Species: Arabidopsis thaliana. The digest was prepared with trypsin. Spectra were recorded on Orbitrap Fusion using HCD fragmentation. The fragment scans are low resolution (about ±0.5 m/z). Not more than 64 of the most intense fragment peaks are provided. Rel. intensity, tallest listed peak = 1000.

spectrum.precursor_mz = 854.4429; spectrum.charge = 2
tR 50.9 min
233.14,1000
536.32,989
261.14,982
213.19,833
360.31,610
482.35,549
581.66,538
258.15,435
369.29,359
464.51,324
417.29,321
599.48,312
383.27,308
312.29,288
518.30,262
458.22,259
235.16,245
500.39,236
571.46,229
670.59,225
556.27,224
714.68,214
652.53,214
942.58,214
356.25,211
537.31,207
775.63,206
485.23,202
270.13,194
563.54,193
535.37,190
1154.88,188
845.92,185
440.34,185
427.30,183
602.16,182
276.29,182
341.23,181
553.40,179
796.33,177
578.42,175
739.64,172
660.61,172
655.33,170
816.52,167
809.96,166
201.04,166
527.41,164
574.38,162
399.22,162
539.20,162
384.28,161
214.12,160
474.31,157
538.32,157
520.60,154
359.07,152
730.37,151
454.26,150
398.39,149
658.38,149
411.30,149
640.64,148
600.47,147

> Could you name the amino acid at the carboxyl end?
That is threonine (T).

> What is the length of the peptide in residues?
Its length is 17 residues.

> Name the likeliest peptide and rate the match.
VIVSTVASGQTEPYVGT
Estimated confidence: 0.99

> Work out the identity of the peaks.
y3 276.29
y5 536.32
b2 213.19
b3 312.29
b4 399.22
b5 500.39
b6 599.48
b7 670.59
b10 942.58
y3-H2O 258.15
y5-H2O 518.30
b5-H2O 482.35
b7-H2O 652.53
a6 571.46
y5 M+1 537.31
b6 M+1 600.47

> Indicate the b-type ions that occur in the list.
b2, b3, b4, b5, b6, b7 and b10.

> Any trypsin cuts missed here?
Zero.

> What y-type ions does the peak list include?
y3 and y5.